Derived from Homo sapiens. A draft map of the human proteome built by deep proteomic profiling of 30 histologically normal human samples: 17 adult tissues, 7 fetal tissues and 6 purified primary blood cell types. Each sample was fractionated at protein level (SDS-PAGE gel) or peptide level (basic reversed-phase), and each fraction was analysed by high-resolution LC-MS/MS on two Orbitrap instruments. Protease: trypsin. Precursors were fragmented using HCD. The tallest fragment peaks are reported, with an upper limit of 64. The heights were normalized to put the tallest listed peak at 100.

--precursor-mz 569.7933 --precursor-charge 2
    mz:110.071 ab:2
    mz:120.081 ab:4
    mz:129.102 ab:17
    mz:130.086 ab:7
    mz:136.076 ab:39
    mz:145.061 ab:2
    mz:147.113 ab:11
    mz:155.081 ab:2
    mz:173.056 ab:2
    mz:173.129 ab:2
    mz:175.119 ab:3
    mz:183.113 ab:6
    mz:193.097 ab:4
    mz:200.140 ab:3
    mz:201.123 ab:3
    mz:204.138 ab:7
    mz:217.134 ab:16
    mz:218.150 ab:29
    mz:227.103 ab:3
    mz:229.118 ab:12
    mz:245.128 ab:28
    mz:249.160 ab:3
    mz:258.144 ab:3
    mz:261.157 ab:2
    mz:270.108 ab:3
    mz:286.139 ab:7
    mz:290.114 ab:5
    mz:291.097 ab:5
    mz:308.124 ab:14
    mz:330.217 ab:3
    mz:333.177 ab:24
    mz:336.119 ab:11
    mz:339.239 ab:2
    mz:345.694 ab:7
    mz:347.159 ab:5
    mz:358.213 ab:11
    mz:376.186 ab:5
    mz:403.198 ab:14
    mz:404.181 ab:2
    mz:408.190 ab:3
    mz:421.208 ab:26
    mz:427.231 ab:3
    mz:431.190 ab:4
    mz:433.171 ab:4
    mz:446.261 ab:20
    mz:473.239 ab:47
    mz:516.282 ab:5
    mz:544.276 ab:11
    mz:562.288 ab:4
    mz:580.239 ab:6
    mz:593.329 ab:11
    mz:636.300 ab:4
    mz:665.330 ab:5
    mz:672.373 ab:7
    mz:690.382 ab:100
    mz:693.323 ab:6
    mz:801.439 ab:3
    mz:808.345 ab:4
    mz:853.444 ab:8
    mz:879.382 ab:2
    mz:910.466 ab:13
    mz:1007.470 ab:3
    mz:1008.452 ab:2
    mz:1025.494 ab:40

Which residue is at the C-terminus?
Lysine, i.e. K.

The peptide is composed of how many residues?
The peptide is 10 residues long.

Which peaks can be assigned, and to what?
y1 +K at 147.113, y2 +A at 218.150, y3 +D at 333.177, y4 +L at 446.261, y5 +F at 593.329, y6 +P at 690.382, y6 2+ at 345.694, y7 +Y at 853.444, y7 2+ at 427.231, y8 +G at 910.466, y9 +N(deam) at 1025.494, b2 +LN(deam) at 229.118, b3 +G at 286.139, b6 +YPF at 693.323, y1-H2O at 129.102, y1-NH3 at 130.086, y2-H2O at 200.140, y6-H2O at 672.373, b4-H2O at 431.190, a2 at 201.123, a3 at 258.144, a6 at 665.330, int(N(deam)G-CO) at 145.061, int(N(deam)G) at 173.056, int(PF-CO) at 217.134, int(PF) at 245.128, int(FL) at 261.157, int(N(deam)GY) at 336.119, int(PFL) at 358.213, int(FLD) at 376.186, int(YPF) at 408.190, int(N(deam)GYP) at 433.171, int(PFLD) at 473.239, int(PFLDA) at 544.276, imm(F) at 120.081, imm(Y) at 136.076

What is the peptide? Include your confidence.
LN(deam)GYPFLDAK [0.99]

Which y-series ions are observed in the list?
y1, y2, y3, y4, y5, y6, y7, y8 and y9.